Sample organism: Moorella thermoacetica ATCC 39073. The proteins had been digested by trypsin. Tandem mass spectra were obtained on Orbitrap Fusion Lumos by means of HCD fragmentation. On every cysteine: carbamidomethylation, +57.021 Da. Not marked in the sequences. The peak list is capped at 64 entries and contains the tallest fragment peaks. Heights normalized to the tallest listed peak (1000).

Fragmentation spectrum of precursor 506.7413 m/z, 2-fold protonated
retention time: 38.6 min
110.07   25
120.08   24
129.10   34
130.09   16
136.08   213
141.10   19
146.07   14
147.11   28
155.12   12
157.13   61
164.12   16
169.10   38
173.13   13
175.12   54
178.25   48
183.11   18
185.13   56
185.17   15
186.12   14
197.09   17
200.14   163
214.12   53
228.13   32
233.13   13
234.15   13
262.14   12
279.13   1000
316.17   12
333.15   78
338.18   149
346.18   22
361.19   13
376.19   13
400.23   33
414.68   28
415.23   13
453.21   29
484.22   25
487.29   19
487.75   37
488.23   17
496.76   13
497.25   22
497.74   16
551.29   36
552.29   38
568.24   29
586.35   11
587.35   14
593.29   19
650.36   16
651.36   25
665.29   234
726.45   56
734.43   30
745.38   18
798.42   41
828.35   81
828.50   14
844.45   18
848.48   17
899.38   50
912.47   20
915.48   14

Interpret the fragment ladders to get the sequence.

The 2+ precursor at m/z 506.7413 corresponds to a neutral mass of 1011.468 Da.

y series (read from the C-terminus; start 19.018, water plus a proton):
y1 175.12: +156.10 = R
y2 338.18: +163.06 = Y
y3 453.21: +115.03 = D
y4 568.24: +115.03 = D
y5 665.29: +97.05 = P
y6 828.35: +163.06 = Y
y7 899.38: +71.03 = A
Subtracting the last y ion from MH+: 113.10 = L/I

Result: LAYPDDYR, 1011.466 Da (calculated). Telling L from I takes more than these masses.

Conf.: 99%
Peak assignments: 136.08 -> Y immonium, 157.13 -> a2, 175.12 -> y1, 185.13 -> b2, 333.15 -> y5^2+, 338.18 -> y2, 414.68 -> y6^2+, 453.21 -> y3, 497.74 -> precursor-18^2+, 568.24 -> y4, 665.29 -> y5, 828.35 -> y6, 899.38 -> y7